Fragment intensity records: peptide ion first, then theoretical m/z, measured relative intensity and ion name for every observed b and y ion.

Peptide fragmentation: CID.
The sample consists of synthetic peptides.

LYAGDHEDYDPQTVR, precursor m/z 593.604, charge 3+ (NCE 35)
277.155 13 b2
300.677 23 y5^2
348.192 4 b3
358.190 4 y6^2
375.235 7 y3
393.674 2 b7^2
451.188 2 b8^2
497.235 1 y8^2
503.294 7 y4
520.240 5 b5
532.720 3 b9^2
561.757 6 y9^2
600.346 18 y5
630.286 10 y10^2
638.759 1 b11^2
687.800 3 y11^2
702.789 2 b12^2
715.373 3 y6
716.310 12 y12^2
751.829 100 y13^2
753.313 31 b13^2
786.342 1 b7
802.847 2 b14^2
833.361 15 y14^2
878.437 1 y7
901.369 3 b8
1064.432 1 b9
1179.459 9 b10

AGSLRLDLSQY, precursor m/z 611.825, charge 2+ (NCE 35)
182.081 3 y1
216.098 11 b3
310.140 10 y2
329.182 2 b4
357.201 2 b7^2
397.172 22 y3
413.743 5 b8^2
457.259 15 b9^2
485.283 12 b5
504.280 14 y8^2
510.256 10 y4
521.288 98 b10^2
547.796 4 y9^2
576.306 2 y10^2
598.367 8 b6
625.283 3 y5
713.394 26 b7
738.367 6 y6
826.478 100 b8
894.468 5 y7
913.510 39 b9
1007.552 1 y8
1041.569 21 b10

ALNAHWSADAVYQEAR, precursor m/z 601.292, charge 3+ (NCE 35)
246.156 5 y2
252.132 1 y4^2
333.664 18 y5^2
375.199 15 y3
383.198 5 y6^2
418.717 3 y7^2
426.212 1 b8^2
476.230 4 y8^2
483.725 9 b9^2
503.257 33 y4
507.267 1 b5
511.749 5 y9^2
519.244 34 b10^2
555.265 8 y10^2
568.778 54 b11^2
648.304 2 y11^2
650.309 33 b12^2
666.321 100 y5
714.339 17 b13^2
765.389 15 y6
778.860 17 b14^2
780.379 5 b7
809.374 7 y14^2
814.379 12 b15^2
836.426 3 y7
851.416 3 b8
951.453 2 y8
966.443 3 b9
1037.480 20 b10
1136.548 14 b11

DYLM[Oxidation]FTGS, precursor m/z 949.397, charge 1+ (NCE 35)
392.182 2 b3
539.217 25 b4
558.223 12 y5
671.307 20 y6
686.285 43 b5
787.333 100 b6
834.370 20 y7
844.355 45 b7

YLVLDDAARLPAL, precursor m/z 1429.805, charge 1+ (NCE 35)
569.377 2 y5
640.414 3 y6
711.451 100 y7
790.398 3 b7
826.478 98 y8
861.435 3 b8
941.505 5 y9
1017.536 57 b9
1054.589 4 y10
1130.620 26 b10
1153.658 5 y11
1227.673 2 b11
1266.742 2 y12
1298.710 18 b12

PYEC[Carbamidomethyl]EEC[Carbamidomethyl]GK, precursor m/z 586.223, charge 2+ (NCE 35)
204.134 6 y2
261.123 28 b2
364.165 20 y3
390.166 20 b3
391.644 6 y6^2
456.165 3 y7^2
493.208 23 y4
537.697 16 y8^2
550.197 65 b4
622.250 14 y5
679.239 10 b5
782.281 48 y6
808.282 11 b6
911.323 100 y7
968.312 4 b7
1025.334 6 b8
1074.387 26 y8

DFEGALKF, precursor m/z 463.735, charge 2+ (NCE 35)
166.086 58 y1
263.103 19 b2
294.181 15 y2
332.687 2 y6^2
381.195 37 b7^2
392.145 13 b3
406.221 1 y7^2
407.265 9 y3
449.167 6 b4
478.302 2 y4
520.204 10 b5
535.324 25 y5
633.288 48 b6
664.366 31 y6
761.383 100 b7

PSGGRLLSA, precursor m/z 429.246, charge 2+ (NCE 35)
177.087 18 y2
185.092 32 b2
228.122 2 b5^2
242.114 2 b3
280.182 1 y5^2
284.664 4 b6^2
290.171 4 y3
299.135 2 b4
337.203 12 y7^2
341.206 52 b7^2
380.719 5 y8^2
384.722 86 b8^2
403.255 3 y4
455.236 4 b5
559.356 2 y5
568.320 7 b6
616.378 7 y6
673.399 100 y7
681.404 33 b7
760.431 82 y8
768.436 5 b8